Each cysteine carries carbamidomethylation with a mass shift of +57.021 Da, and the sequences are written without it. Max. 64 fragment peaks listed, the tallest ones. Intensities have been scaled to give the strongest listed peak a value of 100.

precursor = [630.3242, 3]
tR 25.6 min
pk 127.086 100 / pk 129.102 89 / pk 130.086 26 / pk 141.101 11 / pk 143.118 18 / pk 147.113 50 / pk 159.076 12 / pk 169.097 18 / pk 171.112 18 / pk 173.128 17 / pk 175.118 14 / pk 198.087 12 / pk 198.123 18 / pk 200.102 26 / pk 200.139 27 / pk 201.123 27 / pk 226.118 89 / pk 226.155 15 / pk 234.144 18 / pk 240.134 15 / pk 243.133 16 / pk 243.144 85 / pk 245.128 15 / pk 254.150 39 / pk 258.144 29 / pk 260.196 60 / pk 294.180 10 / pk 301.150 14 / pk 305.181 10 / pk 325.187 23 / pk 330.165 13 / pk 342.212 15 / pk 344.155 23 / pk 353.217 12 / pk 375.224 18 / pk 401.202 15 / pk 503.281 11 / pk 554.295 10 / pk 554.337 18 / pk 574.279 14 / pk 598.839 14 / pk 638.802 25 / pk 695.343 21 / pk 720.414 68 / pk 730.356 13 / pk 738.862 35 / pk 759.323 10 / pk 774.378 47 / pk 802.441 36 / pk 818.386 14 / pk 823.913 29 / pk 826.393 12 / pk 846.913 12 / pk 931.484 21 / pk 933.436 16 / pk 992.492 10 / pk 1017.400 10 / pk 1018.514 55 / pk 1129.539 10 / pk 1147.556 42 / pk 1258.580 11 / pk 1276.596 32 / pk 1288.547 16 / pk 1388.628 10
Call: (carb)-AKVASLEESEGNKQDLK
P(correct): 0.99
Modifications: carbamylation on the N-terminus
Chemical formula: C78H133N23O31
Calculated monoisotopic mass: 1887.9538 Da
Mass error: -1.6 ppm
Bonds covered: 14 of 16
Protein match: Cytoskeleton-associated protein 4 (CKAP4, Q07065)
Organism: Homo sapiens
Observed mass: 1887.951 Da
Residues the ladder does not order: A1-K2, G11-N12
Ions assigned:
147.11  y1+
260.20  y2+
375.22  y3+
503.28  y4+
802.44  y7+
931.48  y8+
1018.51  y9+
1147.56  y10+
574.28  y10++
1276.60  y11+
638.80  y11++
695.34  y12++
738.86  y13++
774.38  y14++
823.91  y15++
243.14  b2+
342.21  b3+
1258.58  b12+
129.10  y1-H2O+
130.09  y1-NH3+
1129.54  y10-H2O+
226.12  b2-NH3+
325.19  b3-NH3+
198.12  b4-H2O++
143.12  int(VA-CO)
159.08  int(AS)
171.11  int(VA)
173.13  int(SL-CO)
201.12  int(SL)
240.13  int(VAS-H2O)
243.13  int(LE)
258.14  int(VAS)
330.17  int(SLE)
401.20  int(ASLE)

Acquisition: Sample source (organism): Homo sapiens. Recorded for this sample: clinical group: histologically normal; time: fetal; material: testis; extract: basic reversed-phase peptide fractionation; method: basic reversed-phase fractionation, LTQ Orbitrap Elite; fraction: 06. The digesting enzyme was trypsin. Fragmentation | HCD.